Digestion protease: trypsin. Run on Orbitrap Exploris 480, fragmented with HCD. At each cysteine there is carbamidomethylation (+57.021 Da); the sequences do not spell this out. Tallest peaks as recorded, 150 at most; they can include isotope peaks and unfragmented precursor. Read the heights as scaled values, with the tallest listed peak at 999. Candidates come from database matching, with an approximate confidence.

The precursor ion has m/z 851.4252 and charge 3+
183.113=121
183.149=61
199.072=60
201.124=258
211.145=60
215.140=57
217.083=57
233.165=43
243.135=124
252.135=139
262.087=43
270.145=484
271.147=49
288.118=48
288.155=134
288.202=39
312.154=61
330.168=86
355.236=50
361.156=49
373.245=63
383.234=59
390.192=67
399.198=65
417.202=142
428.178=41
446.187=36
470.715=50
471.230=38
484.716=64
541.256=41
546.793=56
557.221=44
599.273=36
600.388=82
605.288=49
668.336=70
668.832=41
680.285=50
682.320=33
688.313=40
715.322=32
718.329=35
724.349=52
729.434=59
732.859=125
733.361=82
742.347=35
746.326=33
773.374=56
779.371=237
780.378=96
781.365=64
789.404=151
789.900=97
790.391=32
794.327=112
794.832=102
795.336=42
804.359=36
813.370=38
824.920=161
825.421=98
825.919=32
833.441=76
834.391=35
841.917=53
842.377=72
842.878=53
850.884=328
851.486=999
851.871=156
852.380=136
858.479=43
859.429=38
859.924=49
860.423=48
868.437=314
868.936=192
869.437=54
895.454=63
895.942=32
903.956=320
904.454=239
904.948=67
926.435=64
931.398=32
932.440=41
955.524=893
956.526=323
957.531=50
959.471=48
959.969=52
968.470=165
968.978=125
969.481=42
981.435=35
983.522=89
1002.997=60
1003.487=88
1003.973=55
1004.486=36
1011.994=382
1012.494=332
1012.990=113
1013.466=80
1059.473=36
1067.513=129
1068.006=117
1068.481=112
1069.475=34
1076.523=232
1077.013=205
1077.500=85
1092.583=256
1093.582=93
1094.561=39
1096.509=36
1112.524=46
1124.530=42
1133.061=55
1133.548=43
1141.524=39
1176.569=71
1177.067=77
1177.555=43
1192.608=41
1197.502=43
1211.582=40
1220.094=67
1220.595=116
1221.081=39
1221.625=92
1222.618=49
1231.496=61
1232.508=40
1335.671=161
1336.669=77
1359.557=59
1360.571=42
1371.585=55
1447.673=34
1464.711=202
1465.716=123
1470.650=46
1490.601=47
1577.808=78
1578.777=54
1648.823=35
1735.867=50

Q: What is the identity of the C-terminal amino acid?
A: Arginine, written R.

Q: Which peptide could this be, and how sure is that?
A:
1. ISSLESEASAIENEHPEEAQLIR: high, 99%

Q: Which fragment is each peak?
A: 955.524 [y8], 270.145 [b3-H2O], 1011.994 [y18(2+)], 1012.494 [y18(2+) iso1], 956.526 [y8 iso1], 903.956 [y16(2+)], 868.437 [y15(2+)], 201.124 [b2], 1092.583 [y9], 904.454 [y16(2+) iso1], 1076.523 [y19(2+)], 1464.711 [y12], 868.936 [y15(2+) iso1], 968.470 [y17(2+)], 824.920 [y14(2+)], 1335.671 [y11], 789.404 [y13(2+)], 417.202 [int(SSLE)], 288.155 [b3], 1067.513 [y19-H2O(2+)], 732.859 [y12(2+)], 968.978 [y17(2+) iso1], 243.135 [int(LE)], 1465.716 [y12 iso1], 183.113 [b2-H2O], 1068.006 [y19-H2O(2+) iso1], 1220.595 [y22(2+) iso1], 1012.990 [y18(2+) iso2], 825.421 [y14(2+) iso1], 789.900 [y13(2+) iso1], 1093.582 [y9 iso1], 1221.625 [y10], 1003.487 [y18-NH3(2+)], 330.168 [int(SLE)], 600.388 [y5], 733.361 [y12(2+) iso1], 1577.808 [y13], 1336.669 [y11 iso1], 1177.067 [y21(2+) iso1], 1176.569 [y21(2+)], 668.336 [y11(2+)], 1220.094 [y22(2+)], 895.454 [y16-NH3(2+)], 312.154 [int(SLE-H2O)], 199.072 [int(ES-H2O)], 1002.997 [y18-H2O(2+)], 383.234 [b4-H2O], 729.434 [y6], 217.083 [int(ES)], 215.140 [int(LE-CO)], 546.793 [y9(2+)], 1133.061 [y20(2+)], 869.437 [y15(2+) iso2], 724.349 [y12-NH3(2+)], 959.969 [y17-H2O(2+) iso1], 957.531 [y8 iso2], 1735.867 [y15], 355.236 [int(QLI)], 1222.618 [y10 iso1], 859.924 [y15-NH3(2+)], 271.147 [b3-H2O iso1], 860.423 [y15-NH3(2+) iso1], 959.471 [y17-H2O(2+)], 288.118 [int(SEA)], 858.479 [y7], 969.481 [y17(2+) iso2], 1124.530 [b21-NH3(2+)], 1211.582 [y22-NH3(2+)], 288.202 [y2], 859.429 [y15-H2O(2+)], 1648.823 [y14], 1447.673 [y12-NH3], 825.919 [y14(2+) iso2]
Another precursor seems to contribute: M(ox)NVFHWHIVDDQSFPYQSER, charge 3, m/z 851.05; its peaks: 262.087 [b2], 361.156 [b3], 682.320 [y5], 779.371 [y6], 926.435 [y7], 1013.466 [y8], 1141.524 [y9], 1371.585 [y11], 1470.650 [y12]